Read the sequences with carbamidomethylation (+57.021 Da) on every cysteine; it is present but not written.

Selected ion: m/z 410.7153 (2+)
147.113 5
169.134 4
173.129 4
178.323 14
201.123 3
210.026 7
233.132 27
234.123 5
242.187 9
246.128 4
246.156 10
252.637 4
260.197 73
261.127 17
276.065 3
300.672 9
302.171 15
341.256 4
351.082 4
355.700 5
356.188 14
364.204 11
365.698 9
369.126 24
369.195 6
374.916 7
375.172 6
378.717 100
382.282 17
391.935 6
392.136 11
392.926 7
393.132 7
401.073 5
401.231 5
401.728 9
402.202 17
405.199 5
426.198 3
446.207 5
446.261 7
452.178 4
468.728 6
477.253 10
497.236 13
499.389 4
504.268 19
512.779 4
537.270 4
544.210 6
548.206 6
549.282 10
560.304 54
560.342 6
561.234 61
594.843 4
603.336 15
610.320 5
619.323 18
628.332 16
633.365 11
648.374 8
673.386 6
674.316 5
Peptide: M[Oxidation]LNADLK - 99%
PTMs: oxidation on M1 | Elemental formula: C34H61N9O12S | Monoisotopic mass: 819.4160 Da | Precursor error: +0.0 ppm | Explained intensity: 52% | Residues whose order the peaks leave open: none
Peak identities: y1 (147.113) | y2 (260.197) | y4 (446.261) | y5 (560.304) | y6 (673.386) | b2 (261.127) | b3 (375.172) | b4 (446.207) | b5 (561.234) | b6 (674.316) | y2-18 (242.187) | b5-64 (497.236) | b5-17 (544.210) | b6-64 (610.320) | a2 (233.132) | prec-64^2 (378.717) | prec-17^2 (402.202)

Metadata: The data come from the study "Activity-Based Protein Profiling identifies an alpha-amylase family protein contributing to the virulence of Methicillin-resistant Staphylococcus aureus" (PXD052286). Organism: Staphylococcus aureus. Conditions of this sample: strain: USA300 JE2; material: cells; medium: tryptic soy agar with 100 mM MgCl2; time: 24 h growth; extract: streptavidin enrichment of probe-labelled proteins. Enzyme used for proteolysis: trypsin. Spectra from LTQ Orbitrap, fragmentation method CID.